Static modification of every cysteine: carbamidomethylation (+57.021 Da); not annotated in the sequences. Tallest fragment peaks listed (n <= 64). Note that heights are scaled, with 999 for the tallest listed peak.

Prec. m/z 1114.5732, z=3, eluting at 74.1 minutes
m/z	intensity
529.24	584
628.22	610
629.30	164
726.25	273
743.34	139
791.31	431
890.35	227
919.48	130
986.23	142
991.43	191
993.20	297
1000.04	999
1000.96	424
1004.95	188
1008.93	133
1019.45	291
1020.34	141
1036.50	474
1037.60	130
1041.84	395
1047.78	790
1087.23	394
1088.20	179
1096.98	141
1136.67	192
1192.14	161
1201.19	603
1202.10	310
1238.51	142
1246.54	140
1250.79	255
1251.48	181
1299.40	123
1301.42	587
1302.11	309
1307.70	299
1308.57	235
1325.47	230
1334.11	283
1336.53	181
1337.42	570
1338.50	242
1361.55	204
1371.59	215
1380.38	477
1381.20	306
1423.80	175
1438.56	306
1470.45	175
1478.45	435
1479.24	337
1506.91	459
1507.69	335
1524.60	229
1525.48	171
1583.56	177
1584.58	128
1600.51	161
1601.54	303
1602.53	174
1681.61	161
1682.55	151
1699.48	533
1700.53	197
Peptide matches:
#1 VTQGPVSATVEVTSPTGFVQSHVLEDVSQSVR with an M+1 precursor	good
Modifications: none
Formula: C144H234N40O51
Intensity explained: 32%
Bond coverage: 14 of 31
Observed mass: 3340.698 Da (M+1 peak)
Residues whose order the peaks leave open: V1-T2, P5-V6, P15-L24, E25-D26, V27-R32
Marked peaks: y8 at 919.48, y28+++ at 986.23, y18++ at 993.20, y29+++ at 1004.95, y19++ at 1036.50, y30+++ at 1047.78, y20++ at 1087.23, y21++ at 1136.67, y22-H2O++ at 1192.14, y22++ at 1201.19, y23++ at 1250.79, y24++ at 1301.42, b26++ at 1334.11, y25++ at 1336.53, y26++ at 1380.38, y28++ at 1478.45, y29++ at 1506.91

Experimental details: Digestion enzyme: trypsin. Fragmentation = CID. The fragment scans are low resolution (about ±0.5 m/z).